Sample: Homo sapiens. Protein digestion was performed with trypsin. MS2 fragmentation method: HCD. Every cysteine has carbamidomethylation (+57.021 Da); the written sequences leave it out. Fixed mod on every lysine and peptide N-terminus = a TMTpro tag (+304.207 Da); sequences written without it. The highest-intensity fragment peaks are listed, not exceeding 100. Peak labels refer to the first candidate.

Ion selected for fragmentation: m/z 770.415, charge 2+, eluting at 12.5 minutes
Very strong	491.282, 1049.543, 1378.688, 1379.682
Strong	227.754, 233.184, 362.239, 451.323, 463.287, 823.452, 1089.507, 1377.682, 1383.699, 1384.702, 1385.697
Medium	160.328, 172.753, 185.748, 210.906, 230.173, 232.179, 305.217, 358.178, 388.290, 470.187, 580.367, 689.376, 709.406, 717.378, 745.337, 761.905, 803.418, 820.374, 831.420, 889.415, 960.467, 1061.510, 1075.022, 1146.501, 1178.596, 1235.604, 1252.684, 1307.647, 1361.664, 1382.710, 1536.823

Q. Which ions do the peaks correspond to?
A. 451.323 (y1), 580.367 (y2), 709.406 (y3), 823.452 (y4), 1049.543 (y6), 1178.596 (y7), 362.239 (b1), 491.282 (b2), 717.378 (b4), 831.420 (b5), 960.467 (b6), 1089.507 (b7), 463.287 (a2), 1061.510 (a7), 761.905 (prec-NH3++), 305.217 (intact tag)

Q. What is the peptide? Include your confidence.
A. {"GEPENEEK": "secure, 99%"}

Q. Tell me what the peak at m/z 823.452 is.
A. m/z 823.452: y4, the last 4 residues (NEEK), charge 1+.

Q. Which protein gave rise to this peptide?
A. Heterochromatin protein 1-binding protein 3 (HP1BP3, Q5SSJ5), residues 98 to 105.

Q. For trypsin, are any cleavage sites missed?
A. The peptide contains none.